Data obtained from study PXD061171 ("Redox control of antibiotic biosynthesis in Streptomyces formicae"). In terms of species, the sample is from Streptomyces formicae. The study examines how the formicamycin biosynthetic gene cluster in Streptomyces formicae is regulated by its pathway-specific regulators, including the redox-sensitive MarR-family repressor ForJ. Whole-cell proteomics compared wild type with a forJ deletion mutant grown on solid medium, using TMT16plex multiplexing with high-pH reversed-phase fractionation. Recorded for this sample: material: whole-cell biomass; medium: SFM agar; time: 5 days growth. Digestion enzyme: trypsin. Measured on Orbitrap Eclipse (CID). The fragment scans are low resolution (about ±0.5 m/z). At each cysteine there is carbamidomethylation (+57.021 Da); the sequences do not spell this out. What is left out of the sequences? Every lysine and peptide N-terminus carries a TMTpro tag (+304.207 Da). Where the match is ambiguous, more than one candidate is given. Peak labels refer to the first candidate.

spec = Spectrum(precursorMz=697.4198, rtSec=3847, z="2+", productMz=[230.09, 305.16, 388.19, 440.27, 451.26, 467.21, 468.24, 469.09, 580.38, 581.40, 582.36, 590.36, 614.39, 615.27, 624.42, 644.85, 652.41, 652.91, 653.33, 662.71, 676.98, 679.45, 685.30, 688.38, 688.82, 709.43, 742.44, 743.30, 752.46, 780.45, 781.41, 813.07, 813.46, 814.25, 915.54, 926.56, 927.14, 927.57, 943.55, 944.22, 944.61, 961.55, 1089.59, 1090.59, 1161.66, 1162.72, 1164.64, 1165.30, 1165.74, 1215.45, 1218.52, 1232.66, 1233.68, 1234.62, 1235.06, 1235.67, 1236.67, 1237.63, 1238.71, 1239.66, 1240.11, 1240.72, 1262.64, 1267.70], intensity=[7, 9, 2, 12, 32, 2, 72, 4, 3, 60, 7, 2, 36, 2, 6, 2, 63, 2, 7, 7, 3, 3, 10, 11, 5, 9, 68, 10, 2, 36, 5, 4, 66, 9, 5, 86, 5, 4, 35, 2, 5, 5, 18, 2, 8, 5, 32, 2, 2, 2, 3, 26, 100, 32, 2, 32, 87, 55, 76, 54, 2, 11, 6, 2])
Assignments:
451.26  y1 +K
614.39  y2 +Y
685.30  y3 +A
742.44  y4 +G
813.46  y5 +A
926.56  y6 +L
468.24  b1 +Y
581.40  b2 +L
652.41  b3 +A
709.43  b4 +G
780.45  b5 +A
943.55  b6 +Y
440.27  a1
624.42  a3
752.46  a5
915.54  a6
688.38  precursor-H2O^2
469.09  b1 13C
582.36  b2 13C
615.27  y2 13C
743.30  y4 13C
781.41  b5 13C
Peptide candidates:
1) YLAGAYK, probability 99%
PTMs: only the fixed ones; Chemical formula: C54[13C]14H106N10[15N]4O16; Theoretical neutral mass: 1392.8262 Da; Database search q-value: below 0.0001; Protein: Putative ATP-dependent helicase (KY5_0529, A0A291Q215); Protein positions: 647-653; Protein's organism: Streptomyces formicae; Residues whose order the peaks leave open: none